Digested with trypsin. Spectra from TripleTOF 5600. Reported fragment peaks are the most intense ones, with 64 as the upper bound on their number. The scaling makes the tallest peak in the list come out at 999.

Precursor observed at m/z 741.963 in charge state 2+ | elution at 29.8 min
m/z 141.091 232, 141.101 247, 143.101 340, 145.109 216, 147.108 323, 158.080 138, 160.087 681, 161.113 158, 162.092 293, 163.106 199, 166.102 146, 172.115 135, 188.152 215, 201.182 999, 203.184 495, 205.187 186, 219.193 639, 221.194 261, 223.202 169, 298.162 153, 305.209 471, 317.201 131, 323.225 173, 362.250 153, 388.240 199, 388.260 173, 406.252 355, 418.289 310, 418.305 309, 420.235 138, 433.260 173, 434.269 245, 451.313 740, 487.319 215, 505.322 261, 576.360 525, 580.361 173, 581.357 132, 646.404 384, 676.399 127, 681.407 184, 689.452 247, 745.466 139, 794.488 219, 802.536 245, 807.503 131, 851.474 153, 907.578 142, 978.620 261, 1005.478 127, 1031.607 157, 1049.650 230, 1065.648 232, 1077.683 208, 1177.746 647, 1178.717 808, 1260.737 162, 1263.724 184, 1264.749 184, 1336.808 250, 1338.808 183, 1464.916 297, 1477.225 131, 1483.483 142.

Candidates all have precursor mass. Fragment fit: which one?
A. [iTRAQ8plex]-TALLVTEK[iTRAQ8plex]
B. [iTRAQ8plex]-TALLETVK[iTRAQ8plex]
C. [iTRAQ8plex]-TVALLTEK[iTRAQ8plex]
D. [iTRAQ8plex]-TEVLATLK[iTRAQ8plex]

Choice C ([iTRAQ8plex]-TVALLTEK[iTRAQ8plex]). Matched b and y ions: 5 for A, 2 for B, 11 for C and 2 for D.

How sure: confident, 99%
Fragment annotation: 451.313 = y1, 580.361 = y2, 681.407 = y3, 794.488 = y4, 907.578 = y5, 978.620 = y6, 1077.683 = y7, 505.322 = b2, 576.360 = b3, 689.452 = b4, 802.536 = b5, 487.319 = b2-H2O